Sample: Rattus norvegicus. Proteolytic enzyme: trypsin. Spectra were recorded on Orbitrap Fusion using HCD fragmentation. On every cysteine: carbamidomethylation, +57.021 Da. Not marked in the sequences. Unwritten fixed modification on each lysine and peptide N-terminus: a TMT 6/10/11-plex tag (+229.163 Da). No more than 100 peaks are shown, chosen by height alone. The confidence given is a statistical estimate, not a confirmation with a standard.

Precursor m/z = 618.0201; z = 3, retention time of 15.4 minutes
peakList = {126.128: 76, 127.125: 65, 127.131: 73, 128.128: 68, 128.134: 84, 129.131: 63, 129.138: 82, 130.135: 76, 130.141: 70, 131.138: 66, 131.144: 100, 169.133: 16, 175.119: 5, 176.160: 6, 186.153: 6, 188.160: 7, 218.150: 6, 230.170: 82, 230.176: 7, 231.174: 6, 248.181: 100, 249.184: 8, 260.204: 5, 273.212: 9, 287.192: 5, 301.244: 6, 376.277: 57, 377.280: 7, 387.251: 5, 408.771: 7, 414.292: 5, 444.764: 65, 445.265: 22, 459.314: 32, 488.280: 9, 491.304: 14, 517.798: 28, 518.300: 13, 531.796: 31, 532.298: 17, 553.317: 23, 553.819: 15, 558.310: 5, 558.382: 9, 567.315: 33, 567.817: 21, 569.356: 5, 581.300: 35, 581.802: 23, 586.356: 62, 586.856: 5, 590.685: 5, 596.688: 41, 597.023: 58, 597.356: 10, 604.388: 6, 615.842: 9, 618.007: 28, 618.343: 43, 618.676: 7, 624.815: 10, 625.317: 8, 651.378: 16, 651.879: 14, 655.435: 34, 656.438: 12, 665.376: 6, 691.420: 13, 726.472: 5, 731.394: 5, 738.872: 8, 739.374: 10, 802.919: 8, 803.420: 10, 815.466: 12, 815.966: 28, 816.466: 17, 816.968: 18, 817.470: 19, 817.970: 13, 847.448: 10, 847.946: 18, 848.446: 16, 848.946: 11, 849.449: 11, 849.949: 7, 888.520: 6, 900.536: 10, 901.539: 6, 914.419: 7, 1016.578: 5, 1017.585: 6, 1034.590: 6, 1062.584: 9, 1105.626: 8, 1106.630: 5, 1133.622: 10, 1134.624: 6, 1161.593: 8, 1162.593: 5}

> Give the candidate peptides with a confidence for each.
GKEDSSAPVM(ox)K (prob. 99%)

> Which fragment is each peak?
131.144 reporter, 128.134 reporter, 230.170 whole tag, 129.138 reporter, 126.128 reporter, 130.135 reporter, 127.131 reporter, 130.141 reporter, 128.128 reporter, 131.138 reporter, 444.764 b4^2, 127.125 reporter, 129.131 reporter, 597.023 precursor-64^3 isotope, 376.277 y1, 596.688 precursor-64^3, 655.435 y4-64, 567.315 b7^2, 459.314 y2-64, 531.796 b6^2, 445.265 b4^2 isotope, 567.817 b7^2 isotope, 532.298 b6^2 isotope, 656.438 y4-64 isotope, 1133.622 b7, 900.536 y7-64, 597.356 precursor-64^3 2nd isotope, 1062.584 b6, 558.382 y3-64, 488.280 b5^2, 615.842 b8^2, 1105.626 a7, 377.280 y1 isotope, 665.376 b9^2, 888.520 b4, 901.539 y7-64 isotope, 1034.590 a6, 1134.624 b7 isotope, 231.174 whole tag isotope, 558.310 b7-18^2, 726.472 y5-64, 1106.630 a7 isotope, 387.251 b3^2, 287.192 b1

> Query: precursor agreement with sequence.
Theoretical m/z = 618.0200, thus error = +0.2 ppm.

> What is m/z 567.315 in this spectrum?
m/z 567.315: b7^2, the first 7 residues (GKEDSSA), charge 2+.

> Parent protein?
DIS3-like exonuclease 2 (Dis3l2, A0A0G2K6W6), residues 213 to 223; it is shared, with other genes numbering 1.